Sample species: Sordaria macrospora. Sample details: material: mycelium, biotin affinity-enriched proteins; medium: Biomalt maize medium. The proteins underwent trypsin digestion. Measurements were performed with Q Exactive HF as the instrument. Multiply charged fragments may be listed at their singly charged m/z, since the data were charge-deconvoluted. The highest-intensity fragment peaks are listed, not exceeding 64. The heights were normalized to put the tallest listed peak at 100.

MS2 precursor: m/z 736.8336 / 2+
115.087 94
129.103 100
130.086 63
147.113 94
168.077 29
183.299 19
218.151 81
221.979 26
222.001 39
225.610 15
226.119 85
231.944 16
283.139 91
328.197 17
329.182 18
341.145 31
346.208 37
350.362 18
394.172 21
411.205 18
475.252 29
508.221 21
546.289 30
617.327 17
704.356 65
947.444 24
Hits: {"QGPQDNESAAEQAK": "near certain, 99%"}
Mods: none; Theoretical neutral mass: 1471.6539 Da; Error: -0.9 ppm; Share of listed intensity explained: 78%; Bonds covered: 9 of 13; Taxon: Sordaria macrospora; Precursor neutral mass: 1471.653 Da; Residues whose order the peaks leave open: Q1-P3, Q4-D5, N6-E7
Annotation:
- y1-18, 129.103
- y1-17, 130.086
- y1, 147.113
- b2-18, 168.077
- y2, 218.151
- internal PQ, 226.119
- b3, 283.139
- y3-18, 328.197
- y3-17, 329.182
- internal PQD, 341.145
- y3, 346.208
- b4-17, 394.172
- y4, 475.252
- b5-18, 508.221
- y5, 546.289
- y6, 617.327
- y7, 704.356
- y9, 947.444